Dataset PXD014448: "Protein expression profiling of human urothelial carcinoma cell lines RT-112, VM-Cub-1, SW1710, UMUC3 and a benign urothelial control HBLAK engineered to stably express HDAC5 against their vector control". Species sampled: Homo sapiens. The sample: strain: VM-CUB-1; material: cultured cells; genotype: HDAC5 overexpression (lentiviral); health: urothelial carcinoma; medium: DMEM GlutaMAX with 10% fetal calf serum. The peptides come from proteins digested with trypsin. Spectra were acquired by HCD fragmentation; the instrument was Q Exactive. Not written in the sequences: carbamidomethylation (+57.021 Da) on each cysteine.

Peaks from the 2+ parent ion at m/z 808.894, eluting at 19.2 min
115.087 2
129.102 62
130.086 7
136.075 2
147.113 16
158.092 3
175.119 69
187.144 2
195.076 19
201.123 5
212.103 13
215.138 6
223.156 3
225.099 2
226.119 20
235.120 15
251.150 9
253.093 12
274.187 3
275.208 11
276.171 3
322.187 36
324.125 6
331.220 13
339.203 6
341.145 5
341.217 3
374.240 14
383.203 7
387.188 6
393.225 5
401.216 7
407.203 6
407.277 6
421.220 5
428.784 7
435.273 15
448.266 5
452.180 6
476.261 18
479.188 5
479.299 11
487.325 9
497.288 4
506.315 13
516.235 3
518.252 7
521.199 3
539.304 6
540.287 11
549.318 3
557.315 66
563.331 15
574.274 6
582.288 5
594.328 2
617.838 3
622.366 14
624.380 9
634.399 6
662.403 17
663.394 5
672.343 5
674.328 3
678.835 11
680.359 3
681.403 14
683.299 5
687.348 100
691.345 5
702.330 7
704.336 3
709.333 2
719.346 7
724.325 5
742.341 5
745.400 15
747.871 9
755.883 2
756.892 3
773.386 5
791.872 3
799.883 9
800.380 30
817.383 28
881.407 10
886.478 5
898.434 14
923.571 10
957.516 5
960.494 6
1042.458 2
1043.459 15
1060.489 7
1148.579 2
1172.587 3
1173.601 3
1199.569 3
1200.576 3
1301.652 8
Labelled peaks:
175.119  y1
331.220  y2
557.315  y4
672.343  y5
898.434  y7
518.252  y8(2+)
1148.579  y9
687.348  y11(2+)
341.145  b3
582.288  b5
719.346  b6
158.092  y1-NH3
539.304  y4-H2O
540.287  y4-NH3
881.407  y7-NH3
678.835  y11-NH3(2+)
452.180  b4-NH3
1042.458  b9-H2O
799.883  precursor-H2O(2+)
800.380  precursor-NH3(2+)
339.203  internal PQL
383.203  internal PER
476.261  internal PQLH
479.188  internal HPED
724.325  internal PEDPER
Best candidate: QDPQLHPEDPERR (near certain)
Modified residues: none
Calculated mass: 1615.7703 Da
Intensity explained: 40%
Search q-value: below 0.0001
Taxon: Homo sapiens
Order not fixed by the main ion series: Q1-D2, P7-E8, P10-E11